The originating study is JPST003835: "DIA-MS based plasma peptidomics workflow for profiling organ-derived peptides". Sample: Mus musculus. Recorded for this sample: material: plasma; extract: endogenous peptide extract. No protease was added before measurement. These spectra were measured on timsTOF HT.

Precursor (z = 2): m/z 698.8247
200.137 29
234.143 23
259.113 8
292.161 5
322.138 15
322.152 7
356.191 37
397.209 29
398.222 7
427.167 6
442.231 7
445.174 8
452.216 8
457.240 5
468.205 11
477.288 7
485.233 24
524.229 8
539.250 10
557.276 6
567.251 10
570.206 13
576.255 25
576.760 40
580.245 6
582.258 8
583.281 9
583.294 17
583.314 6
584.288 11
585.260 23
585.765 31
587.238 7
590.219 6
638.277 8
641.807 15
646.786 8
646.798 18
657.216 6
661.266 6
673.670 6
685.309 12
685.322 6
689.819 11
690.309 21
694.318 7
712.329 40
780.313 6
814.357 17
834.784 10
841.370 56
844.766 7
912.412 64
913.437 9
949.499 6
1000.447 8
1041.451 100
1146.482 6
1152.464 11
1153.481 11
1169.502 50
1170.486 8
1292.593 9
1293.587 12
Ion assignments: [(200.14, "a2"), (234.14, "y2"), (356.19, "b3"), (397.21, "y3"), (442.23, "int(LQEA)"), (445.17, "int(EEW)"), (457.24, "a4"), (468.21, "b4-17"), (485.23, "b4"), (539.25, "b5-17"), (576.26, "y9-18^2"), (583.29, "y4"), (585.26, "y9^2"), (585.77, "y9^2 13C"), (641.81, "y10^2"), (685.31, "b6"), (689.82, "p-18^2"), (690.31, "p-17^2"), (694.32, "y5-18"), (712.33, "y5"), (814.36, "b7"), (841.37, "y6"), (912.41, "y7"), (1000.45, "b8"), (1041.45, "y8"), (1146.48, "b9-17"), (1152.46, "y9-17"), (1169.50, "y9")]
Rank 1: NLQEAEEWYKS
ID confidence: secure
Molecular formula: C62H89N15O22 | Mass error: +3.0 ppm | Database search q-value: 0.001 | Precursor neutral mass: 1395.635 Da